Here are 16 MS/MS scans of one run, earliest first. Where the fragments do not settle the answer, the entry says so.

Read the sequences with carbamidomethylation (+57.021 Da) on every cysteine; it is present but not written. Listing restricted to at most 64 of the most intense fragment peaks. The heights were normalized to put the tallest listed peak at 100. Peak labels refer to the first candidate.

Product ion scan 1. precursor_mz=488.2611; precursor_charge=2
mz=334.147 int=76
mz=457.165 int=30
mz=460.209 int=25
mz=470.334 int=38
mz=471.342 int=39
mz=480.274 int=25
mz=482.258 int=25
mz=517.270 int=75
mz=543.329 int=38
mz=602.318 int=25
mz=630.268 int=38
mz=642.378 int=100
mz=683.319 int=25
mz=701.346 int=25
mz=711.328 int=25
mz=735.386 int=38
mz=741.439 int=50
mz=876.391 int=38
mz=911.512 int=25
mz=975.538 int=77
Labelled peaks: 470.334 y4 | 642.378 y6 +GD | 741.439 y7 +V | 334.147 b3 +M[+15.9949]SV
Interpretation: M[+15.9949]SVGDPILK
Confidence: 90%
Also possible: n/a
Backbone bonds with an ion: 3 of 8
Residues whose order the peaks leave open: M1-S2, G4-D5, P6-K9

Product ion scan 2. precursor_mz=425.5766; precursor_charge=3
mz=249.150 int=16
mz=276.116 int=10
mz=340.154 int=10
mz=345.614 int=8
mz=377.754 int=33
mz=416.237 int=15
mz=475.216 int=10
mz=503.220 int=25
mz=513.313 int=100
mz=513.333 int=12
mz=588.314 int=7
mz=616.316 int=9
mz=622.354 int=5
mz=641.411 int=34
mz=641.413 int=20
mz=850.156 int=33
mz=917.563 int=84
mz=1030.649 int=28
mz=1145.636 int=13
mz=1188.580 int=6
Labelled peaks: 513.313 y4 | 641.411 y5 +K | 377.754 y6 2+ +I | 917.563 y7 +Y | 1030.649 y8 +L | 340.154 b3-H2O | 503.220 b4-H2O
Interpretation: EDLYIKPIQR
Confidence: 70%
Also possible: EDLYLKPIQR (prob. 25%)
The sequence fits with Ile and with Leu.

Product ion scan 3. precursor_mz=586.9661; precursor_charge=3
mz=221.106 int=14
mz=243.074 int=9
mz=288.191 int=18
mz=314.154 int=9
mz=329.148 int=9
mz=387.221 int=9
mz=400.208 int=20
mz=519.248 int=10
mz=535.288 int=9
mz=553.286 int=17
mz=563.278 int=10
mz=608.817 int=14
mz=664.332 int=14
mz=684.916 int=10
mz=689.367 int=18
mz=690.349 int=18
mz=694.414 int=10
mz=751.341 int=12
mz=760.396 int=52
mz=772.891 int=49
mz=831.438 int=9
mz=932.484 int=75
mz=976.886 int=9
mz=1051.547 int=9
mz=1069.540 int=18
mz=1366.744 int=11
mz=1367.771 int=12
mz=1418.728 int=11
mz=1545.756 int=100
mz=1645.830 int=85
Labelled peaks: 689.367 y6 | 760.396 y7 +A | 831.438 y8 +A | 932.484 y9 +T | 1069.540 y10 +H | 608.817 y11 2+ +F | 772.891 y14 2+ +AEQ | 1645.830 y15 +T | 690.349 b6 | 1051.547 y10-H2O | 664.332 y12-NH3 2+ | 329.148 int. AEQ
Interpretation: LTAEQFHTAASNAELR
Confidence: 90%
Also possible: n/a
Backbone bonds with an ion: 8 of 15
Residues whose order the peaks leave open: A3-Q5, S11-R16

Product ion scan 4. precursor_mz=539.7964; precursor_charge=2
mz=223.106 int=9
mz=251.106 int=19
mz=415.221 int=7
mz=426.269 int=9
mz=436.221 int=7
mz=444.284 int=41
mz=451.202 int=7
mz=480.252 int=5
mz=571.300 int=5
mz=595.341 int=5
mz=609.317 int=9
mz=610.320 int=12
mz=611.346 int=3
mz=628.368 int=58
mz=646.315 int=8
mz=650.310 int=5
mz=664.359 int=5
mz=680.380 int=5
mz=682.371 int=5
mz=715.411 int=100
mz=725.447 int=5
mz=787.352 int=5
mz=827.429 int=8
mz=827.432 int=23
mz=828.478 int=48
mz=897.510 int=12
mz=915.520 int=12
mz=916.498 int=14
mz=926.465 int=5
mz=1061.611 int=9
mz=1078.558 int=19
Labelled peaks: 444.284 y4 | 628.368 y6 +PS | 715.411 y7 +S | 828.478 y8 +I | 915.520 y9 +S | 251.106 b2 +YS | 426.269 y4-H2O | 611.346 y6-NH3 | 897.510 y9-H2O | 827.429 b8-H2O | 223.106 a2
Interpretation: YSISPSPLSK
Confidence: 99%
Also possible: n/a
Backbone bonds with an ion: 5 of 9
Residues whose order the peaks leave open: P5-S6, P7-K10

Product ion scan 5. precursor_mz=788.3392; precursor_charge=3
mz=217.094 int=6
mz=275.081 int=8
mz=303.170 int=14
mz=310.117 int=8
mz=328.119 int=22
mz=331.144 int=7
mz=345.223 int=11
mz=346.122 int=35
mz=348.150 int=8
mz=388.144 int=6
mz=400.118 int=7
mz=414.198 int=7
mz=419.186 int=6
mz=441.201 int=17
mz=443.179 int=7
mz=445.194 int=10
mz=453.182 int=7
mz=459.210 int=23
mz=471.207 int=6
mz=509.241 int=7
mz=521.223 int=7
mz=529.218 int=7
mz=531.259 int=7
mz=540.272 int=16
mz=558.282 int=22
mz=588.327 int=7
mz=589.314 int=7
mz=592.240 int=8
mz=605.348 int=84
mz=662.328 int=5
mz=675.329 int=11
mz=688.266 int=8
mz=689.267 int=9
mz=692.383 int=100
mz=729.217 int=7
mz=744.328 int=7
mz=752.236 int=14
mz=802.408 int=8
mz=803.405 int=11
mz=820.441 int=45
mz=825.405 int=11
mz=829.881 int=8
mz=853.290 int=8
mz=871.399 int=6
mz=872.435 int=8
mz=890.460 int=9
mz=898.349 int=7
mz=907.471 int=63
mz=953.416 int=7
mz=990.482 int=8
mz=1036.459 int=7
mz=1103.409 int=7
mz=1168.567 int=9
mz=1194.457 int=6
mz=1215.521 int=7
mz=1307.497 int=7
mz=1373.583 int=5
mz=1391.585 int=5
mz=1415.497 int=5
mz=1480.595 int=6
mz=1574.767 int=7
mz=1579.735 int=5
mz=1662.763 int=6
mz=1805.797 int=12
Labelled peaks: 345.223 y3 +AVR | 605.348 y5 +PY | 303.170 y5 2+ | 692.383 y6 +S | 820.441 y7 +Q | 907.471 y8 +S | 1168.567 y10 +NM[+15.9949] | 346.122 b3 +ESE | 459.210 b4 +I | 558.282 b5 +V | 588.327 y5-NH3 | 802.408 y7-H2O | 803.405 y7-NH3 | 890.460 y8-NH3 | 328.119 b3-H2O | 441.201 b4-H2O | 540.272 b5-H2O | 275.081 int. CGG
Interpretation: ESEIVM[+15.9949]CGGSENM[+15.9949]SQSPYAVR
Confidence: 90%
Also possible: n/a
Backbone bonds with an ion: 9 of 20
Residues whose order the peaks leave open: E1-E3, M6-E11, N12-M13, P17-Y18, A19-R21

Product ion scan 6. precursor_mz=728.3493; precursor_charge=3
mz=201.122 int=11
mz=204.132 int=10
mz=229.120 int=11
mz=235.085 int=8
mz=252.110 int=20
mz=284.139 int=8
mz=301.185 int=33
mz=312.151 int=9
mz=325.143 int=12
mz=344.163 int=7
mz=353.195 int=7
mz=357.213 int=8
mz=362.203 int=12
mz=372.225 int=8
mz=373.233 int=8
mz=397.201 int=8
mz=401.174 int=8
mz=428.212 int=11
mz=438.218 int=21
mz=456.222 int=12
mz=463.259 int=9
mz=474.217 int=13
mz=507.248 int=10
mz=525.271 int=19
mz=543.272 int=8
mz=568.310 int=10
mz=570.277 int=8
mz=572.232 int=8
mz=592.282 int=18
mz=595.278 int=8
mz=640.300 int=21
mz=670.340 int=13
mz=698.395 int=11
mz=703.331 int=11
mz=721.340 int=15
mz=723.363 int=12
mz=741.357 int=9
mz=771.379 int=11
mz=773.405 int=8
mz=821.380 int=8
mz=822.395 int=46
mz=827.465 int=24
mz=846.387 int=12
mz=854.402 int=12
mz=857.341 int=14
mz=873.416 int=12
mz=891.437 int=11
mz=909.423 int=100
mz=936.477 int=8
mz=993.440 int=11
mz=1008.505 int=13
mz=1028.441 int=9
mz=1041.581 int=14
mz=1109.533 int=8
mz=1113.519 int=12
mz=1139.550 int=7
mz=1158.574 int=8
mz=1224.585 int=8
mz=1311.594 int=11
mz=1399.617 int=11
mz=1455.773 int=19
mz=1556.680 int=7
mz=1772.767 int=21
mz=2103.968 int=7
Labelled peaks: 362.203 y3 +SQK | 463.259 y4 +T | 592.282 y5 +E | 721.340 y6 +E | 822.395 y7 +T | 909.423 y8 +S | 1109.533 y10 +TV | 1311.594 y12 +SD | 229.120 b2 +EV | 474.217 b5 +TSG | 771.379 b8 +PSL | 703.331 y6-H2O | 846.387 y16-H2O 2+ | 312.151 b3-H2O | 640.300 b7-H2O | 201.122 a2
Interpretation: EVTSGPSLTSDTVSTEETSQK
Confidence: 99%
Also possible: n/a
Backbone bonds with an ion: 11 of 20
Residues whose order the peaks leave open: E1-V2, T3-G5, P6-L8, S10-D11, T12-V13, S19-K21

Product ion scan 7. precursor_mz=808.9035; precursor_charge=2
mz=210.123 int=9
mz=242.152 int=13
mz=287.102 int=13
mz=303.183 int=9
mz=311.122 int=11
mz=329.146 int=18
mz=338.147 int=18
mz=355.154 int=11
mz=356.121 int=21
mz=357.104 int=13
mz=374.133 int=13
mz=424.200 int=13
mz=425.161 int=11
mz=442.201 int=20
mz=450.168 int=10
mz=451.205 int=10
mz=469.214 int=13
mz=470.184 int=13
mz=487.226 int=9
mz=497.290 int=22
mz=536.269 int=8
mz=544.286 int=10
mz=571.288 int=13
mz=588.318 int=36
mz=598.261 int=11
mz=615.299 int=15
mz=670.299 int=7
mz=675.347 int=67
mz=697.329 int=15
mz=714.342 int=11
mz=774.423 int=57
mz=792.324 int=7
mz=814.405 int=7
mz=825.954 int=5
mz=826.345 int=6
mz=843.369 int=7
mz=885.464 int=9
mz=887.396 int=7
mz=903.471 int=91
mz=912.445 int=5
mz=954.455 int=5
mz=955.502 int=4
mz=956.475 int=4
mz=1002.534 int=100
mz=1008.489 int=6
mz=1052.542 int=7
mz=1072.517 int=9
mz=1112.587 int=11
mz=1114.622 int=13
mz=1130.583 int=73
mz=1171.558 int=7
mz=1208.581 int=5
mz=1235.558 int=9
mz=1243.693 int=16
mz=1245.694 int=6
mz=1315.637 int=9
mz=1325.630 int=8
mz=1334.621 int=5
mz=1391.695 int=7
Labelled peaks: 303.183 y2 +QR | 588.318 y5 +PTS | 675.347 y6 +S | 774.423 y7 +V | 903.471 y8 +E | 1002.534 y9 +V | 1130.583 y10 +Q | 1243.693 y11 +L | 287.102 b3 +DGN | 374.133 b4 +S | 487.226 b5 +L | 714.342 b7 +QV | 843.369 b8 +E | 571.288 y5-NH3 | 885.464 y8-H2O | 1112.587 y10-H2O | 356.121 b4-H2O | 357.104 b4-NH3 | 469.214 b5-H2O | 470.184 b5-NH3 | 598.261 b6-NH3 | 697.329 b7-NH3 | 826.345 b8-NH3 | 242.152 int. LQ
Interpretation: DGNSLQVEVSPTSQR
Confidence: 99%
Also possible: n/a
Backbone bonds with an ion: 9 of 14
Residues whose order the peaks leave open: D1-N3, P11-S13, Q14-R15

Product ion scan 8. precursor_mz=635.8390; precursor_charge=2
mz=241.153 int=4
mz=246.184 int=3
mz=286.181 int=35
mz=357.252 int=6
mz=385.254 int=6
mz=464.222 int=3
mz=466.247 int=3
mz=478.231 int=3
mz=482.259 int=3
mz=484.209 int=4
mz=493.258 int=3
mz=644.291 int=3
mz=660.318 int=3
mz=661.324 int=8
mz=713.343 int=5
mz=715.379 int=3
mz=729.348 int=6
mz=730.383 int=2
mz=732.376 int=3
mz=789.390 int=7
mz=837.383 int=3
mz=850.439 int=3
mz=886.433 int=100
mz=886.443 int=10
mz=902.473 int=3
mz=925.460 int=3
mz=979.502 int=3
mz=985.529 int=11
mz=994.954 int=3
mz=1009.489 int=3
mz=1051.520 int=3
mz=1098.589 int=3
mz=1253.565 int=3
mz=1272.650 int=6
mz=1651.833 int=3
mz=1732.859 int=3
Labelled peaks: 660.318 y5 | 789.390 y6 +E | 886.433 y7 +P | 493.258 y8 2+ +V | 1098.589 y9 +L | 286.181 b3 +TAL | 385.254 b4 +V | 850.439 b8-H2O | 357.252 a4 | 484.209 int. PEQE
Interpretation: TALVPEQELDR
Confidence: 90%
Also possible: n/a
Backbone bonds with an ion: 5 of 10
Residues whose order the peaks leave open: T1-A2, Q7-R11

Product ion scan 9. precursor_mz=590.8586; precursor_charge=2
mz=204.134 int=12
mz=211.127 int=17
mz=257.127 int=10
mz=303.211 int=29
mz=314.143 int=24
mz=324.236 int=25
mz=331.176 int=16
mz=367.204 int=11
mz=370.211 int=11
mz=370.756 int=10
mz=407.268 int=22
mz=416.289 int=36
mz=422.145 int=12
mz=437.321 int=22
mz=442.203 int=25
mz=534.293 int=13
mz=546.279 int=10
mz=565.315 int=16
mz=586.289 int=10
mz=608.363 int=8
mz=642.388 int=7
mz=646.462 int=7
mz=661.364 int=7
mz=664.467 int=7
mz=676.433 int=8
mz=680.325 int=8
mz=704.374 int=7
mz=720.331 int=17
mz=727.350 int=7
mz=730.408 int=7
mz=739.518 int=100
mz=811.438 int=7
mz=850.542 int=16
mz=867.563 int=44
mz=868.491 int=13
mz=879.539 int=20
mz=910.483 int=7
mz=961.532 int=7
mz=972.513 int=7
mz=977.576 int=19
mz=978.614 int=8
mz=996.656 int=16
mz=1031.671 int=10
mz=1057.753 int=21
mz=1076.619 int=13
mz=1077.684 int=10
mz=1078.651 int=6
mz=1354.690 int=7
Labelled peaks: 204.134 y2 +GK | 416.289 y4 +IV | 739.518 y7 +PLI | 867.563 y8 +Q | 314.143 b3 +NAQ | 442.203 b4 +Q | 977.576 b9 | 850.542 y8-NH3
Interpretation: NAQQPLIIVGK
Confidence: 90%
Also possible: n/a
Backbone bonds with an ion: 4 of 10
Residues whose order the peaks leave open: N1-Q3, P5-I7, I8-V9, G10-K11

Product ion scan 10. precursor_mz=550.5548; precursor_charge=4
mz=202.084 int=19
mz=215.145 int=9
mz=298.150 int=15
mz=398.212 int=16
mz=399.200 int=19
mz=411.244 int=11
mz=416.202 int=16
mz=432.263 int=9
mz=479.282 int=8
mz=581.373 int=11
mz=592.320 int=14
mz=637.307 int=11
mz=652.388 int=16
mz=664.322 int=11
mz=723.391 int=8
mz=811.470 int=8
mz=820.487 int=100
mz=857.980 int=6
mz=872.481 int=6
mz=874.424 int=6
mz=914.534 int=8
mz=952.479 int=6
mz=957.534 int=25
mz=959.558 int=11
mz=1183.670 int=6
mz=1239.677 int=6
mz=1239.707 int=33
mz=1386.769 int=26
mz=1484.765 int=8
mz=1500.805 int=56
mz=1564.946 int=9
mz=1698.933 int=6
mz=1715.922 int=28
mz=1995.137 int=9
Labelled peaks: 652.388 y6 | 820.487 y8 +PA | 957.534 y9 +H | 479.282 y9 2+ | 1239.677 y12 +GPQ | 1386.769 y13 +F | 1500.805 y14 +N | 857.980 y16 2+ +TI
Interpretation: AVSNLTINFGPQHPAAHGVLR
Confidence: 90%
Also possible: n/a
Backbone bonds with an ion: 7 of 20
Residues whose order the peaks leave open: A1-L5, T6-I7, G10-Q12, P14-A15, A16-R21

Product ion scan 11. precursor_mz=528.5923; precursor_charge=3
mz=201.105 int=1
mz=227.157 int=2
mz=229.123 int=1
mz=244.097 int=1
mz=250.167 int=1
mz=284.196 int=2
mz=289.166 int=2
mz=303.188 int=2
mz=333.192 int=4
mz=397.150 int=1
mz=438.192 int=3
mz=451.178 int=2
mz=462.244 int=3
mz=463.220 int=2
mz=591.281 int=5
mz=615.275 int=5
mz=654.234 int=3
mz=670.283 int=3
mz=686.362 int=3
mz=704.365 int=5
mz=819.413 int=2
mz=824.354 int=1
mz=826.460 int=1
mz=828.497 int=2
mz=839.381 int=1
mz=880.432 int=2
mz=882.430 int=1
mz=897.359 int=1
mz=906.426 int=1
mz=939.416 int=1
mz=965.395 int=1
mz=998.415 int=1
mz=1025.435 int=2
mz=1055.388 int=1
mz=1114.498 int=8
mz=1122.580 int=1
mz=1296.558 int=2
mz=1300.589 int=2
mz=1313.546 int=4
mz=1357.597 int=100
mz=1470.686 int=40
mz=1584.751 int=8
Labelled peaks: 333.192 y2 +WK | 462.244 y3 +E | 939.416 y7 | 1357.597 y10 +DM[+15.9949]R | 1470.686 y11 +I | 670.283 y10-H2O 2+
Interpretation: LIDM[+15.9949]RDAYQEWK
Confidence: 75%
Also possible: n/a

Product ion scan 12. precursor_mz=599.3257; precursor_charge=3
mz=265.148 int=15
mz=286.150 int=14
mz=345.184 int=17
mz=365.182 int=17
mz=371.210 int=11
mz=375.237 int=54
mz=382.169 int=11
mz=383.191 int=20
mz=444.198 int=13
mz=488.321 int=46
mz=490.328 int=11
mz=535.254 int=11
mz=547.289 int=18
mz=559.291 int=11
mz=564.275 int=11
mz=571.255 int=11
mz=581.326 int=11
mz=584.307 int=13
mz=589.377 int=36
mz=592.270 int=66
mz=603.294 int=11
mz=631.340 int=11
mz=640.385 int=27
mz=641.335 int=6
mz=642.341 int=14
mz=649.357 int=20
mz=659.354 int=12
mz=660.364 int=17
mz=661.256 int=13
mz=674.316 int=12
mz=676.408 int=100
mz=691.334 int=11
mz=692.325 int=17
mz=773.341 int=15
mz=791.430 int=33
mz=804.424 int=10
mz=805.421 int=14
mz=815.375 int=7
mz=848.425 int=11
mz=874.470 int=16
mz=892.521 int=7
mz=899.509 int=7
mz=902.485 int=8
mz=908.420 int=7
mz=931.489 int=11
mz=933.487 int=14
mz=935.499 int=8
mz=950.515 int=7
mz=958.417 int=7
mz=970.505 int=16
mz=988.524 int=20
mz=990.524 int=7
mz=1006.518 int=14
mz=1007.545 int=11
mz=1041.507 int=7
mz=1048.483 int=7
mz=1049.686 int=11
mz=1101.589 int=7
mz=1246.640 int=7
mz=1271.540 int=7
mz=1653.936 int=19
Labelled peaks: 375.237 y3 +SLR | 488.321 y4 +L | 589.377 y5 +T | 676.408 y6 +S | 791.430 y7 +D | 1006.518 y10 +GGT | 874.470 y8-H2O | 931.489 y9-H2O | 988.524 y10-H2O | 1101.589 y11-H2O | 659.354 b6-H2O
Interpretation: LPTTTYIGGTDSTLSLR
Confidence: 90%
Also possible: n/a
Backbone bonds with an ion: 6 of 16
Residues whose order the peaks leave open: L1-I7, G8-T10, S15-R17

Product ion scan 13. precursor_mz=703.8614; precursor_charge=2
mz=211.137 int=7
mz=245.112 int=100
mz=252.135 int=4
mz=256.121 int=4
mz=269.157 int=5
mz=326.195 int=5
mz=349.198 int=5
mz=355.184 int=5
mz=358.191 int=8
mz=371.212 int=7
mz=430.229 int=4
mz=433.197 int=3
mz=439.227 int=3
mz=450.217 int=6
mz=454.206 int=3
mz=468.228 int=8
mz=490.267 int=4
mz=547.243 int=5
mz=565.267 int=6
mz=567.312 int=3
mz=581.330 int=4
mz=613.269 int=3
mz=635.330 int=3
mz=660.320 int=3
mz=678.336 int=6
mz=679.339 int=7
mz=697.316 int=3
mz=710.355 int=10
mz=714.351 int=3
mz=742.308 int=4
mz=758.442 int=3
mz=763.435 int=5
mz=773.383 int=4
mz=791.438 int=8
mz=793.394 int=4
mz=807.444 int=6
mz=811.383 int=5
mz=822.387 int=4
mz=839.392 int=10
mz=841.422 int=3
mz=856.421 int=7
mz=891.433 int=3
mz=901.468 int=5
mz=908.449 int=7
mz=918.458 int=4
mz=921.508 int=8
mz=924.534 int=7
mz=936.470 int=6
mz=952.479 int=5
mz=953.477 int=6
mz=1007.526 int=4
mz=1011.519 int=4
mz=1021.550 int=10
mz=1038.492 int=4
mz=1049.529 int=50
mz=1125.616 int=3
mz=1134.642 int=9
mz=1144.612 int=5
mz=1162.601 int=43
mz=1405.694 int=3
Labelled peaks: 245.112 y2 +PE | 358.191 y3 +L | 678.336 b7 | 791.438 b8 +L | 1049.529 b10 +EE | 1162.601 b11 +L | 763.435 a8 | 252.135 int. PPG
Interpretation: LPPPGTDLEELPE
Confidence: 90%
Also possible: n/a
Backbone bonds with an ion: 4 of 12
Residues whose order the peaks leave open: L1-D7, P12-E13

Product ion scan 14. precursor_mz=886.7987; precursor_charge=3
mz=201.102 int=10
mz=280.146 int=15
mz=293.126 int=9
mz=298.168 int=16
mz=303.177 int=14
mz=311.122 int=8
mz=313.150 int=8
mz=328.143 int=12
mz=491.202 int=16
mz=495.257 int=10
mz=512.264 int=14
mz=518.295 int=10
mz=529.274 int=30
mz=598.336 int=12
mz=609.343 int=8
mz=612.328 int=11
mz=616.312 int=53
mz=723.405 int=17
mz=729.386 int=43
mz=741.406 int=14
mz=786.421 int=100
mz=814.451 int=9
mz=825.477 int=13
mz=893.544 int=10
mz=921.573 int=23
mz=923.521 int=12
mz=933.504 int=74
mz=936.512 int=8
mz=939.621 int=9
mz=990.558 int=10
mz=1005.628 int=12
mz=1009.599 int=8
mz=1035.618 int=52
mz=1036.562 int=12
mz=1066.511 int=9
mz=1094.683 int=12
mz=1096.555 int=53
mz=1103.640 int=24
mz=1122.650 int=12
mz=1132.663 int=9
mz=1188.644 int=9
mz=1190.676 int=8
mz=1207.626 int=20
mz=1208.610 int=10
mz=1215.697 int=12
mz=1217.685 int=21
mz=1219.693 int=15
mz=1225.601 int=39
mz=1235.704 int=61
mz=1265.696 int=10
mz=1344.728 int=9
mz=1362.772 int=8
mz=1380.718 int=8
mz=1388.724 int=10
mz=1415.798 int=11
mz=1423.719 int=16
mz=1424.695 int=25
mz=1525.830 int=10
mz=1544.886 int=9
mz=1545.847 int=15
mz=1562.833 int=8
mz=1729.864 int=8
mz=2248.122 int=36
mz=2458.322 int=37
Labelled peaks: 303.177 y2 +QR | 529.274 y4 +PE | 616.312 y5 +S | 729.386 y6 +L | 786.421 y7 +G | 1096.555 y9 +YF | 1225.601 y10 +E | 1423.719 y12 +PT | 2248.122 y20 | 2458.322 y22 +PL | 741.406 b7 | 1235.704 b12 | 1562.833 b15 +PTE | 933.504 b9-H2O | 990.558 b10-H2O | 1103.640 b11-H2O | 1217.685 b12-H2O | 609.343 b12-H2O 2+ | 1415.798 b14-H2O
Interpretation: EAPLSSRPLGLNPTEYFGLSPEQR
Confidence: 90%
Also possible: n/a
Backbone bonds with an ion: 11 of 23
Residues whose order the peaks leave open: E1-A2, P3-L4, S5-R7, P8-N12, P13-T14, Y16-F17, P21-E22, Q23-R24

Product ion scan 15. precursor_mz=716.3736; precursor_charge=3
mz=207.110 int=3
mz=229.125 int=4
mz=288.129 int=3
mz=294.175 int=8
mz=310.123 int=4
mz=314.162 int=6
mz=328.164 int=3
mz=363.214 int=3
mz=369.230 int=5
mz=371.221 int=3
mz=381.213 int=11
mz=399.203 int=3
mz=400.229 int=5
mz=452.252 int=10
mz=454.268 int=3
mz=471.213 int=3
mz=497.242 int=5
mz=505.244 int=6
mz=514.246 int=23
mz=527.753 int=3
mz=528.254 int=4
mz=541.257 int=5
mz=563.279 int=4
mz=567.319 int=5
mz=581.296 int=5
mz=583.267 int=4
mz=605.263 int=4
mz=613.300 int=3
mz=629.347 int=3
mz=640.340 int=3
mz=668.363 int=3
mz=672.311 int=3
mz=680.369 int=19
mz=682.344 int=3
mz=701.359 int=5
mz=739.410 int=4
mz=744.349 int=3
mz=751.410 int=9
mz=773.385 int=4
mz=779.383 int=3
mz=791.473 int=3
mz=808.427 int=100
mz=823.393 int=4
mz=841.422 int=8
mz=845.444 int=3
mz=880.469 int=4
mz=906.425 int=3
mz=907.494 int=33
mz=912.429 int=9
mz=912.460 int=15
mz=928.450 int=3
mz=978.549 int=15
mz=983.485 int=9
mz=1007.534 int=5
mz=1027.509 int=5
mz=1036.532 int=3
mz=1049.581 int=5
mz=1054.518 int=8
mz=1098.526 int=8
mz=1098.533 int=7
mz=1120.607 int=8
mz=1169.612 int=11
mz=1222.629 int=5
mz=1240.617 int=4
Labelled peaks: 381.213 y3 +SFK | 452.252 y4 +A | 581.296 y5 +E | 680.369 y6 +V | 751.410 y7 +A | 808.427 y8 +G | 907.494 y9 +V | 978.549 y10 +A | 1049.581 y11 +A | 1120.607 y12 +A | 1027.509 b10 | 1098.533 b11 +A | 1240.617 b13 +AA | 563.279 y5-H2O | 773.385 y16-NH3 2+ | 567.319 b6-H2O | 682.344 b7-H2O | 779.383 b8-H2O
Interpretation: VSPLTSDPTEAAAVGAVEASFK
Confidence: 90%
Also possible: n/a
Backbone bonds with an ion: 10 of 21
Residues whose order the peaks leave open: V1-E10, S20-K22

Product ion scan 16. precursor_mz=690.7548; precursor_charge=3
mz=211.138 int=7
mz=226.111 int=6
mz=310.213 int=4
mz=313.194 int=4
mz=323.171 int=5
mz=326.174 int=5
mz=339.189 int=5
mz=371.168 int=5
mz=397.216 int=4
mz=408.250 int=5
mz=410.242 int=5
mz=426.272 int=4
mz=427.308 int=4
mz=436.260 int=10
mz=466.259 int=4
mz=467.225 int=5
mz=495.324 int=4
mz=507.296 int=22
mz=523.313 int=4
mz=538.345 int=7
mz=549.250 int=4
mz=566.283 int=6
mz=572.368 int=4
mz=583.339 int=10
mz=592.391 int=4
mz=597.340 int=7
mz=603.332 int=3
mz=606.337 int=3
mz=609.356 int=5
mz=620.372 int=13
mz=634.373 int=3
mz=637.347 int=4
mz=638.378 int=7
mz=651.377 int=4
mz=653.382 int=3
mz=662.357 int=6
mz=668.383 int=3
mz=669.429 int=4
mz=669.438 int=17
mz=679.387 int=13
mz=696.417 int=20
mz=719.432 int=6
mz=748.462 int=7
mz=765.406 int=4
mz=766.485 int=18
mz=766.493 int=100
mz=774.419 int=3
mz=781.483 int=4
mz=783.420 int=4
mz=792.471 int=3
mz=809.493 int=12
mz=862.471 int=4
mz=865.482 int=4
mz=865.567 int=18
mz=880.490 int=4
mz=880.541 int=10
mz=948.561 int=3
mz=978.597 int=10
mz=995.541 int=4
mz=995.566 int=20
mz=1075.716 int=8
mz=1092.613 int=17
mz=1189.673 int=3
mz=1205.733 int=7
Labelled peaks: 572.368 y5 | 669.429 y6 +P | 766.485 y7 +P | 865.567 y8 +V | 538.345 y10 2+ +PL | 696.417 b6 | 809.493 b7 +L | 880.541 b8 +A | 995.541 b9 +D | 1092.613 b10 +P | 566.283 b5-NH3 | 679.387 b6-NH3 | 792.471 b7-NH3 | 310.213 int. PLV | 323.171 int. PPQ | 326.174 int. DPL | 371.168 int. NQQ | 410.242 int. PQLA | 426.272 int. QILA | 436.260 int. PPQL | 507.296 int. PPQLA
Interpretation: LVNQQILADPLVPPQLAIK
Confidence: 99%
Also possible: n/a
Backbone bonds with an ion: 9 of 18
Residues whose order the peaks leave open: L1-I6, Q15-K19

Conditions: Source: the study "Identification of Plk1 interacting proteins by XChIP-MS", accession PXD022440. Sample: Xenopus laevis. The study asks which chromatin-bound and nuclear proteins interact with Polo-like kinase 1 during unperturbed DNA replication in Xenopus egg extracts. Sperm nuclei replicated in extract for 15 or 60 minutes were cross-linked, their chromatin was sheared, and it was immunoprecipitated with anti-Plk1 or pre-immune control serum before shotgun proteomics. Experimental condition: material: chromatin immunoprecipitate from sperm nuclei replicated in egg extract; extract: formaldehyde cross-linked chromatin immunoprecipitation, in-gel tryptic digest. Digested with trypsin. The instrument was TripleTOF 4600.